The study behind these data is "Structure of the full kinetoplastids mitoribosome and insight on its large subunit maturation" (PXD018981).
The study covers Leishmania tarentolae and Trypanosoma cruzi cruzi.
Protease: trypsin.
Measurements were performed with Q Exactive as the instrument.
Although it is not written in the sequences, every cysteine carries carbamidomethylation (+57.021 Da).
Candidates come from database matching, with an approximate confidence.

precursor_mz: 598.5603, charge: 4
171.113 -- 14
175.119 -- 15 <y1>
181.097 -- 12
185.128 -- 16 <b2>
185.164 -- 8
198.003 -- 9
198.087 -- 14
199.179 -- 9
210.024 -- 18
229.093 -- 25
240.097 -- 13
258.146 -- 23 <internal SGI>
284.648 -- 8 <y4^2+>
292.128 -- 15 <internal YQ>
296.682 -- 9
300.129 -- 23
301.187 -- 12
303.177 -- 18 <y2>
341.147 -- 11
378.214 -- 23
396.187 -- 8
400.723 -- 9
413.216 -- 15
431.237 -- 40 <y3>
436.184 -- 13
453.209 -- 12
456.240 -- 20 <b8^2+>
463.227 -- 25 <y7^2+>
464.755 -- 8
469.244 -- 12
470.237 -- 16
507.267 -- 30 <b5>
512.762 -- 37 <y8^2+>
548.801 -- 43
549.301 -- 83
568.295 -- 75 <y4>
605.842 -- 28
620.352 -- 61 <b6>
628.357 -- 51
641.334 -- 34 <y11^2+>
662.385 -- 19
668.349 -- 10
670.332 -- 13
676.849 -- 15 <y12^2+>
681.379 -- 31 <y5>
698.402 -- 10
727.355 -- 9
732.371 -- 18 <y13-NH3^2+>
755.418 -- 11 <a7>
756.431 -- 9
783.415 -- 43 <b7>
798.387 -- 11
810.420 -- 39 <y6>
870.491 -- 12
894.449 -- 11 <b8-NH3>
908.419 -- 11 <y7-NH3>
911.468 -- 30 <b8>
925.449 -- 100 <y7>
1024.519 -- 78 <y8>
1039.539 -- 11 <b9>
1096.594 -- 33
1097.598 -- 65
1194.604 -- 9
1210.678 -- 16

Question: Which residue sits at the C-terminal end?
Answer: R, arginine.

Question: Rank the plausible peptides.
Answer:
- LAQHGLYQQASGIVDELHQQR (99%)
Looks chimeric with: GINNALLPENKPWLGR (3+), giving 171.113 b2; 470.237 b5; 628.357 y5; 870.491 y7; 1096.594 y9